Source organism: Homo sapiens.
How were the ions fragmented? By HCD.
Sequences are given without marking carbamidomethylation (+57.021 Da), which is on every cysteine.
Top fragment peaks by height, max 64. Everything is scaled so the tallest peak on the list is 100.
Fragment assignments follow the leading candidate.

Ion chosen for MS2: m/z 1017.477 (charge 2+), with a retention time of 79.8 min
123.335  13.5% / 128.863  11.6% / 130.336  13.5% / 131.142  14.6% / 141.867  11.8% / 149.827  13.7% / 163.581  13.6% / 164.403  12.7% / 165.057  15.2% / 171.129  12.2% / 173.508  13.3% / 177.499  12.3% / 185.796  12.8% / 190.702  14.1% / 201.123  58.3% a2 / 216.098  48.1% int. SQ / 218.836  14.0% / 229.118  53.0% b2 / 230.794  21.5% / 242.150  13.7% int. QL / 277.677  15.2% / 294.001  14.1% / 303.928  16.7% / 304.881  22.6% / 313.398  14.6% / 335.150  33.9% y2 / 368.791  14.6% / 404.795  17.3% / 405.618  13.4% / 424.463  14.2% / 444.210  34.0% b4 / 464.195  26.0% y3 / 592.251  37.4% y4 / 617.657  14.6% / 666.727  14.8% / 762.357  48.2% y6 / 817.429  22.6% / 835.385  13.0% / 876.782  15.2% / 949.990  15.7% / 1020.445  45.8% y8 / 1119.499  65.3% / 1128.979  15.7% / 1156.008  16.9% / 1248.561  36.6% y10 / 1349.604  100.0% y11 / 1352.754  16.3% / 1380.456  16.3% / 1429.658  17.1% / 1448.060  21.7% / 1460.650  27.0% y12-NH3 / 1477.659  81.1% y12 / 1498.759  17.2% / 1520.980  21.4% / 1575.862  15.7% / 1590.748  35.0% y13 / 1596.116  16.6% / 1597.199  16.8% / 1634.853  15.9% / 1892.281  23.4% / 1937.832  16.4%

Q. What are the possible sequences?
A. {"DLSQLQTEVEEAVQECR": "99%"}

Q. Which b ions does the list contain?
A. b2 and b4.

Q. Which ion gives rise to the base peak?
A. m/z 1349.604 corresponds to y11, i.e. the last 11 residues (TEVEEAVQECR), charge 1+.

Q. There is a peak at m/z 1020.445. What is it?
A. The annotation at m/z 1020.445 is y8, which stands for the last 8 residues (EEAVQECR), charge 1+.

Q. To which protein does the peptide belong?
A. Myosin-7 (MYH7, P12883), residues 1733 to 1749.